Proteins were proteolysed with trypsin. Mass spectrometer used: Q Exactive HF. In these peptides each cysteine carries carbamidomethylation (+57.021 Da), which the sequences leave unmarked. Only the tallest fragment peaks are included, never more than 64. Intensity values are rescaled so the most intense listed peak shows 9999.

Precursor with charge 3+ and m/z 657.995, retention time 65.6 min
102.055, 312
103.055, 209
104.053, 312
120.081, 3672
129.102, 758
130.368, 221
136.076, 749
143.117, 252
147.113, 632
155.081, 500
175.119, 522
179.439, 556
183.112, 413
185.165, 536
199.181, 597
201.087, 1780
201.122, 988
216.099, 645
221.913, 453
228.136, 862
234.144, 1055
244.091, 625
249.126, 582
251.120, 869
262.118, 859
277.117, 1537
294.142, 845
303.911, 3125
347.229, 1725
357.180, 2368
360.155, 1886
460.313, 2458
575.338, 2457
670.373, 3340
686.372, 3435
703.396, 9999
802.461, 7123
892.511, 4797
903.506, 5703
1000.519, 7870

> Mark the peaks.
102.055 imm(E); 104.053 imm(M); 120.081 imm(F); 129.102 y1-H2O+; 147.113 y1+; 183.112 internal TV-H2O; 201.087 b2+; 201.122 internal TV; 216.099 internal NT; 228.136 internal VQ; 234.144 y2+; 244.091 internal QD; 262.118 internal FN; 277.117 internal EF; 347.229 y3+; 460.313 y4+; 575.338 y5+; 686.372 y6-NH3+; 703.396 y6+; 802.461 y7+; 903.506 y8+; 1000.519 y9-NH3+

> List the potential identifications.
1. AEFETVMFNTVQDLLSK, confident, 99%

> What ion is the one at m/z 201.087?
At m/z 201.087: b2+, corresponding to the first 2 residues (AE), charge 1+.

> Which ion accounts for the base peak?
The identity of the m/z 703.396 peak is y6+: the last 6 residues (QDLLSK), charge 1+.

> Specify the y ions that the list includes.
y1, y2, y3, y4, y5, y6, y7 and y8.